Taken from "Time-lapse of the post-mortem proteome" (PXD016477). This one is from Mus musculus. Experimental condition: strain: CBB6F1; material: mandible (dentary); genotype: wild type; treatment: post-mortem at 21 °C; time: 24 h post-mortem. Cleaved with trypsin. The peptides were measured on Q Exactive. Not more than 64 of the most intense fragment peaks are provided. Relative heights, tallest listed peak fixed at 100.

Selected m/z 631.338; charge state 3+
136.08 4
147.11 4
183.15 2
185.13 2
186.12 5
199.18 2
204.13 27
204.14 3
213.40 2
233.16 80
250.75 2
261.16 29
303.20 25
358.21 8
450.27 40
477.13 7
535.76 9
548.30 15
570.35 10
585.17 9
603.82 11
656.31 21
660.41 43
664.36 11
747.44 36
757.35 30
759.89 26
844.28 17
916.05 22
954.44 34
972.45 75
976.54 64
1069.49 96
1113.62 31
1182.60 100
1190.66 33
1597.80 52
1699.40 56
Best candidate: FIIFEEHTQSPIFVGK
Est. probability: 50%
Alternative assignments: FIIFEEHTQSPLFVGK 50%
The sequence fits with Ile and with Leu.
Neutral mass: 1890.992 Da
Assignments under the best match:
m/z 147.11: y_1
m/z 186.12: y_2-H2O
m/z 204.13: y_2
m/z 233.16: a_2
m/z 261.16: b_2
m/z 303.20: y_3
m/z 358.21: internal-PIF
m/z 450.27: y_4
m/z 548.30: y_10-H2O++
m/z 660.41: y_6
m/z 747.44: y_7
m/z 759.89: y_13++
m/z 976.54: y_9
m/z 1113.62: y_10